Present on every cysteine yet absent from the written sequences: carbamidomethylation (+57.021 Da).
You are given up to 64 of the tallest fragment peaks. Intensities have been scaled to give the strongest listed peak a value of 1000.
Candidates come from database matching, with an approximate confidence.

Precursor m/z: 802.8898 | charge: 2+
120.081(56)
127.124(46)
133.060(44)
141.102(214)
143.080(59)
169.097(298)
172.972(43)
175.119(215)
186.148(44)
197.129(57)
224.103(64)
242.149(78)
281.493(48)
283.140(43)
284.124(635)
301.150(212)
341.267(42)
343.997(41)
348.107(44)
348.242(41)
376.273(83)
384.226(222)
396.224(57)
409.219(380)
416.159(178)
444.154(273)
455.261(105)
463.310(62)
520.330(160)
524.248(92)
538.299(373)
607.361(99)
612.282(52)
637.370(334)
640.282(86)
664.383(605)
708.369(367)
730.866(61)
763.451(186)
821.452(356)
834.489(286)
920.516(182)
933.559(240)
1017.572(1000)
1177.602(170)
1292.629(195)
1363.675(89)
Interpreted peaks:
120.081	immonium F
175.119	y1
224.103	b2-H2O
284.124	int. PAD
409.219	y3
444.154	int. PADC
524.248	y4
708.369	y6
730.866	y13++
821.452	y7
920.516	y8
1017.572	y9
1177.602	y10
1292.629	y11
1363.675	y12
Leading candidate: (carb)-TPADCPVIAIDSFR [very high]
Molecular formula: C69H109N19O23S; Precursor error: -0.9 ppm; Bond coverage: 11 of 13; From protein: Endoplasmic reticulum resident protein 44 (ERP44, Q9BS26); Protein positions: 314-327; Measured neutral mass: 1603.765 Da; Residues whose order the peaks leave open: A9-I10, S12-F13

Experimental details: Sampled organism(s): Homo sapiens. Proteins were subjected to digestion with trypsin. The peptide ions were fragmented by HCD.